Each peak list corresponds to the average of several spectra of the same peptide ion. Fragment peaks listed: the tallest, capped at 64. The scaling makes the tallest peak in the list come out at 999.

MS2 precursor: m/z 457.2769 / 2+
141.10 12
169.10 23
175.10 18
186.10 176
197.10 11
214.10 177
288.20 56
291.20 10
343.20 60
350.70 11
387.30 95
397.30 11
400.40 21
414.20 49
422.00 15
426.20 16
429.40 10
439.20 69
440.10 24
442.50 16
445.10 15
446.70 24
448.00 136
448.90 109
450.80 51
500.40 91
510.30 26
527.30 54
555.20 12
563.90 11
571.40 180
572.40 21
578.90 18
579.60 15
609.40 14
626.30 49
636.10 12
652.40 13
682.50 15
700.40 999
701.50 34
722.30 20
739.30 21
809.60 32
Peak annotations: 175.10: y1 +R | 288.20: y2 +L | 387.30: y3 +V | 500.40: y4 +L | 571.40: y5 +A | 700.40: y6 +E | 400.40: y7++ +V | 214.10: b2 +NV | 343.20: b3 +E | 414.20: b4 +A | 527.30: b5 +L | 626.30: b6 +V | 739.30: b7 +L | 510.30: b5-NH3 | 186.10: a2 | 448.00: parent-H2O++ | 572.40: y5 13C | 701.50: y6 13C
Likeliest peptide: NVEALVLR (99%)
Modified residues: none | Share of listed intensity explained: 79% | Bond coverage: 7 of 7 | Source protein: DnaJ homolog subfamily C member 7 homolog (SPBC543.02c, Q9HGM9) | Location: 176-183

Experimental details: The sample analysed here came from Schizosaccharomyces pombe. Which fragmentation method? CID. Expect fragment mass errors of up to 0.5 m/z.